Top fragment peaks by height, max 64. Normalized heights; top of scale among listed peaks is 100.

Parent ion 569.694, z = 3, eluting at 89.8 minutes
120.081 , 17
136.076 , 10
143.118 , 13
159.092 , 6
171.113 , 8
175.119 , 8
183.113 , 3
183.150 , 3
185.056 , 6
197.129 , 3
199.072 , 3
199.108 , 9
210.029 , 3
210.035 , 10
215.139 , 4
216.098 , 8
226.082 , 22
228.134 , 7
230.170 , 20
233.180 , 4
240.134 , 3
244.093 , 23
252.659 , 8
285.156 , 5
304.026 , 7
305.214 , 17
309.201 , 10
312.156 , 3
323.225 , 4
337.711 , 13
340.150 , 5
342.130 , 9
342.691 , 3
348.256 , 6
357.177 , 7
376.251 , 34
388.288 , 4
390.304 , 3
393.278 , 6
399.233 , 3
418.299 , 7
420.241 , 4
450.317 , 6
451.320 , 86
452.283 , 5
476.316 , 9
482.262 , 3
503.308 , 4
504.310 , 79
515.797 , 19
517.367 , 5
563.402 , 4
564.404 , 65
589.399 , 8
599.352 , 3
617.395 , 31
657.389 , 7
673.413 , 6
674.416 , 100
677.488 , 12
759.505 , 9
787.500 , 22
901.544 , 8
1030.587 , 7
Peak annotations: {"internal-LG-28": 143.118, "internal-LG": 171.113, "internal-NE-28": 216.098, "internal-NE-18": 226.082, "internal-LN": 228.134, "internal-NE": 244.093, "internal-GLN": 285.156, "whole tag": 305.214, "a1": 348.256, "internal-LNE": 357.177, "b1": 376.251, "y1": 451.320, "a2": 476.316, "b2": 504.310, "y2": 564.404, "a3": 589.399, "b3": 617.395, "b4-17": 657.389, "b4": 674.416, "y3": 677.488, "a5": 759.505, "b5": 787.500, "b6": 901.544, "b7": 1030.587}
Leading candidate: (tmtpro)-AQLGLNELLK(tmtpro)
Chance of being right: 0.99
Other possibilities: none
Mods: a TMTpro tag on the N-terminus and a TMTpro tag on K10 | Matched intensity: 70% | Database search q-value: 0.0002 | Species: Rattus norvegicus | Measured neutral mass: 1706.060 Da

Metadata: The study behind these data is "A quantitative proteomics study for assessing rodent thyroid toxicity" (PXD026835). Organism(s): Rattus norvegicus. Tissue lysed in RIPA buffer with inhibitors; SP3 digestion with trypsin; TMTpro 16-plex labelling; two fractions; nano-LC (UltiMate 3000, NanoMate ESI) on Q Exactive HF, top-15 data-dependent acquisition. Conditions of this sample: strain: Wistar (RjHan:WI), male; material: liver; fraction: 1. Peptides were produced with trypsin as the protease. Instrument: Q Exactive HF, HCD.